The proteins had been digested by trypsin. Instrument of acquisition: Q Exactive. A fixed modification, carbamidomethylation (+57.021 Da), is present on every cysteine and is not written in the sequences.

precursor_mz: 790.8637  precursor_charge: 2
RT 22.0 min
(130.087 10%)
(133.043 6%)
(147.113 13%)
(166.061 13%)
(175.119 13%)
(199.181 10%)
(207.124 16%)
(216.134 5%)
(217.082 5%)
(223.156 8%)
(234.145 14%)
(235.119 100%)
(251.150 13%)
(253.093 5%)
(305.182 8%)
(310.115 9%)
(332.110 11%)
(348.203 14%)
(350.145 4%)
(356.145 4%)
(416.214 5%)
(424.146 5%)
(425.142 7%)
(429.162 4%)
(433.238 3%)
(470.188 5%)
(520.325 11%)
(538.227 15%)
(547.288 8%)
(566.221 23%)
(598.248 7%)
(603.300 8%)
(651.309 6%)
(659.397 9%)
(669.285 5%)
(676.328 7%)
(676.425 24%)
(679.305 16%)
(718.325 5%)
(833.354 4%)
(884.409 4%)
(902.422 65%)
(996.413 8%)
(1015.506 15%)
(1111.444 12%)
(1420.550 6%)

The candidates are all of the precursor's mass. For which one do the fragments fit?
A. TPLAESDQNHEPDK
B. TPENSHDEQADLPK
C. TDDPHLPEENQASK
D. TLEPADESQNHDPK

It is C, TDDPHLPEENQASK. The b and y ions that match come to 1 for A, 2 for B, 13 for C and 2 for D.

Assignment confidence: firm, 99%
Matched peaks: y1-NH3 (130.087), y1 (147.113), y2-H2O (216.134), b2 (217.082), y2 (234.145), y3 (305.182), b3 (332.110), internal-PHL (348.203), internal-DPH (350.145), internal-PEE (356.145), y4-NH3 (416.214), b4 (429.162), y4 (433.238), internal-PEEN (470.188), a5 (538.227), y5 (547.288), b5 (566.221), internal-PEENQ (598.248), a6 (651.309), internal-PEENQA (669.285), y6 (676.328), b6 (679.305), y8-H2O (884.409), y8 (902.422), y9 (1015.506)